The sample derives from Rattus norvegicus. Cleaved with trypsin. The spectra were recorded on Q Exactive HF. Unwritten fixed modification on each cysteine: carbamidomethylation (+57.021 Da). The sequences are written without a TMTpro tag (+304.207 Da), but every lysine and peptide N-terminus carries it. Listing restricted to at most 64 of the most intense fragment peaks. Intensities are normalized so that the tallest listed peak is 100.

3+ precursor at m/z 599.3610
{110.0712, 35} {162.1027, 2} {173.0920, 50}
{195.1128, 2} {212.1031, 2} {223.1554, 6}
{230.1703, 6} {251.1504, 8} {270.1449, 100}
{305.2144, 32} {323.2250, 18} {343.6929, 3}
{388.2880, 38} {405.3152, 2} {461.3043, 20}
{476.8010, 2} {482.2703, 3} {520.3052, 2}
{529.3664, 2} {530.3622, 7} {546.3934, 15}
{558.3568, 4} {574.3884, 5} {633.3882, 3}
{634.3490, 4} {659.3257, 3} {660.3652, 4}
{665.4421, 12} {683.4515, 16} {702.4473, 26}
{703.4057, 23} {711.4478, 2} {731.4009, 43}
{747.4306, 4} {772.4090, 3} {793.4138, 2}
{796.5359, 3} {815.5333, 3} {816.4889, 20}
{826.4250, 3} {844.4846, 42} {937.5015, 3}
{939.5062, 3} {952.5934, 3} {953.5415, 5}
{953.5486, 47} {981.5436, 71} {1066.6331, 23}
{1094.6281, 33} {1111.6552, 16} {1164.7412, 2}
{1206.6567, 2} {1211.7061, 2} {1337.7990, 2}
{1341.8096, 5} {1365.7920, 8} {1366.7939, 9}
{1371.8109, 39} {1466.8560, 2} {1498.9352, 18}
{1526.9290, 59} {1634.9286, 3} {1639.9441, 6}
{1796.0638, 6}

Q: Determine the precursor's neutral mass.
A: Computed: 1795.061 Da. Method: (m/z − 1.00728) × 3.

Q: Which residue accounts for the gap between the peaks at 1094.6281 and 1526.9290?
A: They sit 432.3009 apart, and that matches lysine (K) with a TMTpro tag (residue mass 432.3021).

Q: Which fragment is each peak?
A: 110.0712 (immonium H), 173.0920 (y2), 195.1128 (int. PP), 223.1554 (int. IH-CO), 251.1504 (int. IH), 270.1449 (y3), 305.2144 (cleaved tag), 476.8010 (y6++), 482.2703 (b7-H2O++), 530.3622 (int. KP), 546.3934 (int. LK), 660.3652 (b4), 683.4515 (int. HLK), 702.4473 (y4), 703.4057 (a5), 731.4009 (b5), 796.5359 (int. IHLK), 815.5333 (y5), 816.4889 (a6), 844.4846 (b6), 952.5934 (y6), 953.5486 (a7), 981.5436 (b7), 1066.6331 (a8), 1094.6281 (b8), 1498.9352 (a9), 1526.9290 (b9), 1796.0638 (prec)

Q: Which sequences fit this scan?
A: PNSGAIHLKPPG, 0.99

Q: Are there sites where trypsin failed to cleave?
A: Missed sites: 0.